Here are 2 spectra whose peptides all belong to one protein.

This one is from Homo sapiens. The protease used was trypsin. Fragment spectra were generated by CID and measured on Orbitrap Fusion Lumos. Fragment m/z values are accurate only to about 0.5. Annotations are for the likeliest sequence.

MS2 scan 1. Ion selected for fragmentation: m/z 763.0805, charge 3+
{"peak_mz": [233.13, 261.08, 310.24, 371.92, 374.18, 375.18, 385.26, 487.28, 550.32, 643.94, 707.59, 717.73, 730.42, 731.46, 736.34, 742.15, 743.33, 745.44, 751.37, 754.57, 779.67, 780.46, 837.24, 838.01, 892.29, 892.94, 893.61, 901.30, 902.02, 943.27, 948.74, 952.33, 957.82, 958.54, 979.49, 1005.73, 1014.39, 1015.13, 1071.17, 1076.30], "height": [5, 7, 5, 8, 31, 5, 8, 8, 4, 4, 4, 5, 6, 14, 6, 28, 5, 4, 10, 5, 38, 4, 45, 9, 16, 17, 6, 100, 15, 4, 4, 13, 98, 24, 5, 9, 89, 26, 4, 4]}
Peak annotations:
mz,ion
901.30,y14++
957.82,y15++
1014.39,y16++
837.24,y13++
779.67,y12++
374.18,b3+
742.15,y11-H2O++
892.29,y14-H2O++ or y14-NH3++
952.33,b15++
751.37,y11++
371.92,y4++
487.28,b4+
385.26,y3+
261.08,b2+
730.42,b6+
375.18,b3+ isotope
233.13,a2+
707.59,y10++
Leading candidate: M(+15.99)ILIQDGSQNTNVDK(+229.16)PLR (99%)

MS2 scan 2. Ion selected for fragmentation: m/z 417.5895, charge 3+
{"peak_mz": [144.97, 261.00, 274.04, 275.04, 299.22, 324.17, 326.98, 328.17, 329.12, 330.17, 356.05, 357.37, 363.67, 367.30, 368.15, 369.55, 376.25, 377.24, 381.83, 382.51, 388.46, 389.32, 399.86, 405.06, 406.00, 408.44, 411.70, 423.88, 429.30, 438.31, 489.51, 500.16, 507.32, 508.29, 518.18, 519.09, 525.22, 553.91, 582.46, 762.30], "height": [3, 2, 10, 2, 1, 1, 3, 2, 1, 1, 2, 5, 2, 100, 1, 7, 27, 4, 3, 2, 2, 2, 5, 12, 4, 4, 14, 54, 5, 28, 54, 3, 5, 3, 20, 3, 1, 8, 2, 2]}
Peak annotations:
mz,ion
367.30,y2++
423.88,y3++
489.51,y4++
438.31,b6++
376.25,y1+
518.18,b5+
411.70,p-H2O+++
405.06,b4+
274.04,b3+
553.91,y5++
429.30,b6-H2O++
406.00,b4+ isotope
377.24,y1+ isotope
519.09,b5+ isotope
144.97,b2+
500.16,b5-H2O+
Leading candidate: SGEMIK(+229.16)K(+229.16) (99%)

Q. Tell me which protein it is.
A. Far upstream element-binding protein 2 (KHSRP, Q92945).

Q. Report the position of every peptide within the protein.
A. MILIQDGSQNTNVDKPLR (267-284), SGEMIKK (341-347).

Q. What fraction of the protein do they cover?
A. 4% of the protein: 25 of 711 residues.